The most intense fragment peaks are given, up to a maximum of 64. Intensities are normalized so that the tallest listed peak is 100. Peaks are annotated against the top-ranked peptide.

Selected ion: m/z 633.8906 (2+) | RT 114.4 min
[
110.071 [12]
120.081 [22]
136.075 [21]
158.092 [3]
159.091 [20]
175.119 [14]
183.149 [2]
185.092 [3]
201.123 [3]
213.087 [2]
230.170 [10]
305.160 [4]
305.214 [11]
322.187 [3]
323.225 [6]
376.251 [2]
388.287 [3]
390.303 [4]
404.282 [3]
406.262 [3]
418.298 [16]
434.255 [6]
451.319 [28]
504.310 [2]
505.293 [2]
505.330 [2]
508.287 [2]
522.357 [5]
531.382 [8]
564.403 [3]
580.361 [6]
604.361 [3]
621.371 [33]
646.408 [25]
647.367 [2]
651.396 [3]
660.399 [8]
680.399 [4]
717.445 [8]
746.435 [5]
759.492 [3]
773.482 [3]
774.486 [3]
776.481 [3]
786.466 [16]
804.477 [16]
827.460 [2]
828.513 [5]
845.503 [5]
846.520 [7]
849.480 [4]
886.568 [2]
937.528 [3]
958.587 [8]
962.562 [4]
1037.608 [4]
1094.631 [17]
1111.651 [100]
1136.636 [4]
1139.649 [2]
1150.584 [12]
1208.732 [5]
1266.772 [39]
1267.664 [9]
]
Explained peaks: 120.081 [immonium F] | 158.092 [y1-NH3] | 175.119 [y1] | 305.160 [y2-NH3] | 305.214 [whole tag] | 322.187 [y2] | 390.303 [a1] | 418.298 [b1] | 508.287 [y4] | 531.382 [b2] | 621.371 [y5] | 646.408 [b3] | 759.492 [b4] | 828.513 [b5-H2O] | 846.520 [b5] | 849.480 [y7] | 1266.772 [precursor]
Candidate: (tmtpro)-LLDLSVFR
Assignment confidence: 0.85
Not ruled out: (tmtpro)-ILDLSVFR - 0.10
These differ only by I and L, which have the same mass.
Mods: a TMTpro tag on the N-terminus | Formula: C53[13C]7H100N12[15N]2O15 | Monoisotopic mass: 1265.7668 Da | Mass error: -0.1 ppm | Matched intensity: 34% | Backbone bonds with an ion: 7 of 7

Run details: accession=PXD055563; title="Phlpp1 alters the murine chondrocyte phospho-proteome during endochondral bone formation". The specimen is from Mus musculus. The sample: material: chondrocytes; extract: total protein (unenriched); fraction: 10. Proteolytic enzyme: trypsin. The peptides were measured on Orbitrap Fusion Lumos.